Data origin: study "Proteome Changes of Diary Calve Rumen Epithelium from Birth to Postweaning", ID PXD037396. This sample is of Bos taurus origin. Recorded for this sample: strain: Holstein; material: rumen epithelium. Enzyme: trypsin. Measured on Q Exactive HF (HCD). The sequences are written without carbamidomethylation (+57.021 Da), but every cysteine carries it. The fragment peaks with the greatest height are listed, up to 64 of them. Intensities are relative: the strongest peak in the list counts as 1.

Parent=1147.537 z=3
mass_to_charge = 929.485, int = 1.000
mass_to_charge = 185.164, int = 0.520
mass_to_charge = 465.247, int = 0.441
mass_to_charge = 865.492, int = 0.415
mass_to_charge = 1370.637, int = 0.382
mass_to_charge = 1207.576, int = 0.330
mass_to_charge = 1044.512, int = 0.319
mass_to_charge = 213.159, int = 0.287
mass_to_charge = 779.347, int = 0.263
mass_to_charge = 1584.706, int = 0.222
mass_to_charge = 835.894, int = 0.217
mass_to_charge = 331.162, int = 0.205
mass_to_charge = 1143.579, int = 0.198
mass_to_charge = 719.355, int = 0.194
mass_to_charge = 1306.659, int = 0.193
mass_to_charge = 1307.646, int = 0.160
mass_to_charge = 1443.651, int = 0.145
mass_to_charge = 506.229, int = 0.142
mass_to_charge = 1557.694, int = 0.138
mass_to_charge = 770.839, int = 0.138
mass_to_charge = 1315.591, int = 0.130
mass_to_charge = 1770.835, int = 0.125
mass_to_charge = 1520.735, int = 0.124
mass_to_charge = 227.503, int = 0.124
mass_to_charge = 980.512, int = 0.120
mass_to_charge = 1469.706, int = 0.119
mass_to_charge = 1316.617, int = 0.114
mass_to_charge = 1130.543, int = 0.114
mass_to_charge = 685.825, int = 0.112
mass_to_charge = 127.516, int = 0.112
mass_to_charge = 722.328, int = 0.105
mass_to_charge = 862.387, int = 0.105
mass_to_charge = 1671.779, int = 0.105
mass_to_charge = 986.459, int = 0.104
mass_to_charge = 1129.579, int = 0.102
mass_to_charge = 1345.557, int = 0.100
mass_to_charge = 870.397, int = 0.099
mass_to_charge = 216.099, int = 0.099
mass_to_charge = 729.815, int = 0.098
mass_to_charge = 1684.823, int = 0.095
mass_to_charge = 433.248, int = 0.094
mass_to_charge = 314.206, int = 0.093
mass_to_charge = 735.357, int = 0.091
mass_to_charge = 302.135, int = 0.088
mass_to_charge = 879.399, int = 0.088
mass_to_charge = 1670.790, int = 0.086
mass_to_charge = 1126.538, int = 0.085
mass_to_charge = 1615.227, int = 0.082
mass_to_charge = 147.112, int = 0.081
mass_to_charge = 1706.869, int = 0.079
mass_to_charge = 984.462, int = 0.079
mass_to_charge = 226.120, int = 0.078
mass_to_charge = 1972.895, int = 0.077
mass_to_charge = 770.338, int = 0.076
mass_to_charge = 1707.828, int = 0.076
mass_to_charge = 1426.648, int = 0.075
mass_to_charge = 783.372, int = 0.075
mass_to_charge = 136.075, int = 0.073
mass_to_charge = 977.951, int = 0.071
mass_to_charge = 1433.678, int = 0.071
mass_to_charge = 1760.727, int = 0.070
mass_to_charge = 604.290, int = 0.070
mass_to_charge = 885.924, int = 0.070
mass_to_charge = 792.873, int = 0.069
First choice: VITNFNSAHDTDQNLSVDVYYDPLGRPM(+15.99)DK
P(correct): 99%
Modifications: oxidation on M28
Molecular formula: C149H226N40O52S
Share of listed intensity explained: 73%
Cleavages seen: 16 of 29
Source protein: Protein-glutamine gamma-glutamyltransferase E (TGM3, A6QP57)
Precursor neutral mass: 3439.589 Da
Ions assigned:
- 136.08: Y immonium
- 147.11: y1
- 185.16: a2
- 213.16: b2
- 216.10: internal TN
- 302.14: internal SVD
- 314.21: b3
- 433.25: y8-CH4SO 2+
- 465.25: y8 2+
- 506.23: y4
- 604.29: y10 2+
- 685.83: y11 2+
- 719.36: y6
- 722.33: b13 2+
- 735.36: y12 2+
- 770.34: b14-H2O 2+
- 770.84: b14-NH3 2+
- 779.35: b14 2+
- 792.87: y13 2+
- 835.89: b15 2+
- 865.49: y8-CH4SO
- 870.40: b16-H2O 2+
- 879.40: b16 2+
- 885.92: y15 2+
- 929.49: y8
- 977.95: b18-NH3 2+
- 980.51: y9-CH4SO
- 986.46: b18 2+
- 1044.51: y9
- 1143.58: y10-CH4SO
- 1207.58: y10
- 1315.59: b12
- 1370.64: y11
- 1443.65: b13
- 1469.71: y12
- 1520.74: y13-CH4SO
- 1557.69: b14
- 1670.79: b15
- 1770.84: y15